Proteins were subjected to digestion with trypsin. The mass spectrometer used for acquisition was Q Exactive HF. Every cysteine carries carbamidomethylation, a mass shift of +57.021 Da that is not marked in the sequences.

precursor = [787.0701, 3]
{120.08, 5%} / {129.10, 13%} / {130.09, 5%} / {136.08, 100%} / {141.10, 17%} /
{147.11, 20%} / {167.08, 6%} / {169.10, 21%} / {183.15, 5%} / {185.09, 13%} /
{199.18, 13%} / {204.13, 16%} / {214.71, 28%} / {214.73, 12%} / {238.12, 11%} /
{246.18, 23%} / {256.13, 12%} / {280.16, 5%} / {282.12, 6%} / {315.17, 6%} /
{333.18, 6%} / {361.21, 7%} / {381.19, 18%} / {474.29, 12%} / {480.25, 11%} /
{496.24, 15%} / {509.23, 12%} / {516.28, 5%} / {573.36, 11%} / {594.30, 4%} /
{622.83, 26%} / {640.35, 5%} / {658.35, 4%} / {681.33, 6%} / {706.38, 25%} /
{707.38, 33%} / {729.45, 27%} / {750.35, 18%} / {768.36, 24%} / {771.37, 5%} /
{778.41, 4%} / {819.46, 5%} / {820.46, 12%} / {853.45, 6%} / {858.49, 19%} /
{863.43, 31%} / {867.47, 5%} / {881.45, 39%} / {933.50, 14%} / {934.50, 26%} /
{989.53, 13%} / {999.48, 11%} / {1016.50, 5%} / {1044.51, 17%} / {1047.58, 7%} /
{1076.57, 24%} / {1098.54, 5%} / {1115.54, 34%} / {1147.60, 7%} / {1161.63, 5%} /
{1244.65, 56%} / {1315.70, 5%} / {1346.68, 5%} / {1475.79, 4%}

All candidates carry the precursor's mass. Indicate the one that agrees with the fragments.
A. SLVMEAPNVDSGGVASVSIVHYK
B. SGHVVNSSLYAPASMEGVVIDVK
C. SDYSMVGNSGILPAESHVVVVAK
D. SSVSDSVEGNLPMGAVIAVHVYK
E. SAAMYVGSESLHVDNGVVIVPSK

Result: B, SGHVVNSSLYAPASMEGVVIDVK.

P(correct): 99%
Explained peaks: 129.10 = y1-H2O, 130.09 = y1-NH3, 136.08 = imm(Y), 141.10 = internal AP-CO, 147.11 = y1, 169.10 = internal AP, 238.12 = internal PAS-H2O, 246.18 = y2, 256.13 = internal PAS, 282.12 = b3, 361.21 = y3, 381.19 = b4, 474.29 = y4, 480.25 = b5, 573.36 = y5, 594.30 = b6, 622.83 = y12++, 658.35 = y13++, 681.33 = b7, 729.45 = y7, 750.35 = b8-H2O, 768.36 = b8, 853.45 = a9, 858.49 = y8, 863.43 = b9-H2O, 881.45 = b9, 989.53 = y9, 1044.51 = b10, 1076.57 = y10, 1115.54 = b11, 1147.60 = y11, 1244.65 = y12